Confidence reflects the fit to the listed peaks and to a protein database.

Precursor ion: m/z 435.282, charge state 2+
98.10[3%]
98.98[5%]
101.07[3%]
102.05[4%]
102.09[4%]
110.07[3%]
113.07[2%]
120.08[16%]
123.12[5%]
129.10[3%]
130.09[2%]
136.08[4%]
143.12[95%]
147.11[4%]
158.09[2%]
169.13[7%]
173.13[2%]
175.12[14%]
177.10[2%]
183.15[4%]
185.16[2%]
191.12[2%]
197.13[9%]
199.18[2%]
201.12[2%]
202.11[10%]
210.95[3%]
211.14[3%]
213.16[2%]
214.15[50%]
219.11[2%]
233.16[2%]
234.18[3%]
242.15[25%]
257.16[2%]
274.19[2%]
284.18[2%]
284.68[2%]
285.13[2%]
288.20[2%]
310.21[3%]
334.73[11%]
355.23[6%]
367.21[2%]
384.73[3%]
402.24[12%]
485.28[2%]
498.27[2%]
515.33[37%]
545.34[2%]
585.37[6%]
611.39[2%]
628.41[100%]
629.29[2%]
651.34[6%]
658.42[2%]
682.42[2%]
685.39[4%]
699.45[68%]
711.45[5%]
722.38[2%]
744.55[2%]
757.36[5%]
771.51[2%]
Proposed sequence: (+57.02)-LALLQVR
Probability correct: 0.85
Chemical formula: C39H72N12O10
Calculated mass: 868.5494 Da
Intensity explained: 70%
Bonds covered: 6 of 6
Order not fixed by the main ion series: none
Assignments: 628.41 y5 | 143.12 a1 | 699.45 y6 | 214.15 a2 | 515.33 y4 | 242.15 b2 | 175.12 y1 | 402.24 y3 | 355.23 b3 | 101.07 Imm-Q | 274.19 y2 | 257.16 y2-NH3 | 611.39 y5-NH3 | 158.09 y1-NH3 | 682.42 y6-NH3

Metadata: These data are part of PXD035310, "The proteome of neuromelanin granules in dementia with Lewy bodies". Taxonomy: Homo sapiens. Digestion enzyme: trypsin. Instrument: Orbitrap Fusion Lumos, HCD.